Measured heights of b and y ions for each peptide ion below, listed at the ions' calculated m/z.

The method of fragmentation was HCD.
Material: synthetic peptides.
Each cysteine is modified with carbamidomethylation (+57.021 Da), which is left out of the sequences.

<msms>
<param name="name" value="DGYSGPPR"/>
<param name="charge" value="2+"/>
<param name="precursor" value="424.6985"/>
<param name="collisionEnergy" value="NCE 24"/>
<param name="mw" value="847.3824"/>
<mz_values>173.056 175.119 213.627 257.143 272.172 336.119 338.674 369.224 423.151 426.246 480.173 513.278 676.341 733.363</mz_values>
<intensity_values>7 5 1 3 4 8 10 35 6 81 3 100 11 5</intensity_values>
<annotation>"b2" "y1" "y4 2+" "y5 2+" "y2" "b3" "y6 2+" "y3" "b4" "y4" "b5" "y5" "y6" "y7"</annotation>
</msms>

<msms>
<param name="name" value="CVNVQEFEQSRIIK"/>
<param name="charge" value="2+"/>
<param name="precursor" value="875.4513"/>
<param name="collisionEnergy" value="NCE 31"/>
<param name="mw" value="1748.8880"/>
<mz_values>147.113 260.106 260.197 374.149 473.218 744.473 745.902 873.515 1020.584 1149.626 1277.685 1376.753 1490.796</mz_values>
<intensity_values>7 54 6 100 28 18 9 21 40 57 61 10 26</intensity_values>
<annotation>"y1" "b2" "y2" "b3" "b4" "y6" "y12 2+" "y7" "y8" "y9" "y10" "y11" "y12"</annotation>
</msms>

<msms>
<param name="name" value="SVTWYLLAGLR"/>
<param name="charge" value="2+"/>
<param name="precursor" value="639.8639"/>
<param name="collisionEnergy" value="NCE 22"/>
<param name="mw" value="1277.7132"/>
<mz_values>175.119 187.108 288.155 288.203 345.224 416.262 474.235 496.290 529.346 546.814 596.348 637.298 642.430 750.382 805.493 863.466 934.503 991.572 1092.620 1104.609</mz_values>
<intensity_values>8 35 21 6 45 41 9 8 42 74 1 10 58 8 100 4 5 48 61 2</intensity_values>
<annotation>"y1" "b2" "b3" "y2" "y3" "y4" "b4" "y8 2+" "y5" "y9 2+" "y10 2+" "b5" "y6" "b6" "y7" "b7" "b8" "y8" "y9" "b10"</annotation>
</msms>

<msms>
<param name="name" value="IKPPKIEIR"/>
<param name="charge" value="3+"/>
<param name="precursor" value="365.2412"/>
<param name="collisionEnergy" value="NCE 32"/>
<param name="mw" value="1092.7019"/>
<mz_values>175.119 209.126 242.186 288.203 329.716 339.239 378.242 417.246 426.769 436.292 490.816 530.330 658.425 755.477 852.530</mz_values>
<intensity_values>23 2 5 53 13 6 88 22 96 2 3 57 42 100 4</intensity_values>
<annotation>"y1" "y3 2+" "b2" "y2" "y5 2+" "b3" "y6 2+" "y3" "y7 2+" "b4" "y8 2+" "y4" "y5" "y6" "y7"</annotation>
</msms>

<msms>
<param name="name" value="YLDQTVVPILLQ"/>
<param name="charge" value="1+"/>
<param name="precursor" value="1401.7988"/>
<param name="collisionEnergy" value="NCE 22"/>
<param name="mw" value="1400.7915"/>
<mz_values>392.182 520.240 583.381 621.288 682.450 720.356 781.518 819.425 882.566 916.477 1029.562 1142.646 1255.730</mz_values>
<intensity_values>2 3 100 3 25 24 1 97 2 2 28 26 28</intensity_values>
<annotation>"b3" "b4" "y5" "b5" "y6" "b6" "y7" "b7" "y8" "b8" "b9" "b10" "b11"</annotation>
</msms>

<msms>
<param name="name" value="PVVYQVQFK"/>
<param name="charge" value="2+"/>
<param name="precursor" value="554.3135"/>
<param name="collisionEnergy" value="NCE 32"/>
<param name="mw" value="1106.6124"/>
<mz_values>147.113 197.128 294.181 296.197 422.240 459.260 521.308 587.319 649.367 686.387 812.430 814.446 911.499 1010.567</mz_values>
<intensity_values>11 100 22 28 26 6 23 11 15 6 52 3 83 21</intensity_values>
<annotation>"y1" "b2" "y2" "b3" "y3" "b4" "y4" "b5" "y5" "b6" "y6" "b7" "y7" "y8"</annotation>
</msms>

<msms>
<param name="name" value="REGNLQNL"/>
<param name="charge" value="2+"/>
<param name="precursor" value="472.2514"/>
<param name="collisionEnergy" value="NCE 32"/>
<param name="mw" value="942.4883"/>
<mz_values>132.102 246.145 285.653 286.151 343.172 349.683 406.704 457.215 570.299 698.358 787.394 812.401</mz_values>
<intensity_values>12 22 9 7 4 2 3 100 61 69 5 22</intensity_values>
<annotation>"y1" "y2" "b5 2+" "b2" "b3" "b6 2+" "b7 2+" "b4" "b5" "b6" "y7" "b7"</annotation>
</msms>

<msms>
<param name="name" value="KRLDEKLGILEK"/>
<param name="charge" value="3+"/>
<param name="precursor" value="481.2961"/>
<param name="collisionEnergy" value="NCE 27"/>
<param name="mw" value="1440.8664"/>
<mz_values>147.113 257.161 276.155 285.203 321.682 336.718 385.730 389.239 400.766 442.272 465.287 470.782 502.324 513.314 527.324 559.345 579.342 583.866 642.357 648.388 657.393 672.429 770.452 800.524 883.536 1053.641</mz_values>
<intensity_values>20 3 9 2 2 6 46 11 9 49 65 7 5 100 14 62 1 16 15 31 14 51 12 2 2 2</intensity_values>
<annotation>"y1" "b4 2+" "y2" "b2" "b5 2+" "y6 2+" "b6 2+" "y3" "y7 2+" "b7 2+" "y8 2+" "b8 2+" "y4" "b4" "b9 2+" "y5" "y10 2+" "b10 2+" "b5" "b11 2+" "y11 2+" "y6" "b6" "y7" "b7" "b9"</annotation>
</msms>

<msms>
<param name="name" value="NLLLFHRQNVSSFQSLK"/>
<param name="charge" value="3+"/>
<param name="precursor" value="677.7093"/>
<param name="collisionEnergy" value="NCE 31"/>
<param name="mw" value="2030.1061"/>
<mz_values>147.113 228.134 260.197 341.218 347.229 568.820 618.354 647.349 709.388 715.879 789.413 796.420 842.950 845.955 886.466 895.488 902.497 1009.531</mz_values>
<intensity_values>25 58 11 53 11 6 6 11 6 31 83 22 8 89 8 11 100 3</intensity_values>
<annotation>"y1" "b2" "y2" "b3" "y3" "b9 2+" "b10 2+" "y11 2+" "y6" "y12 2+" "y13 2+" "y7" "b14 2+" "y14 2+" "b15 2+" "y8" "y15 2+" "y9"</annotation>
</msms>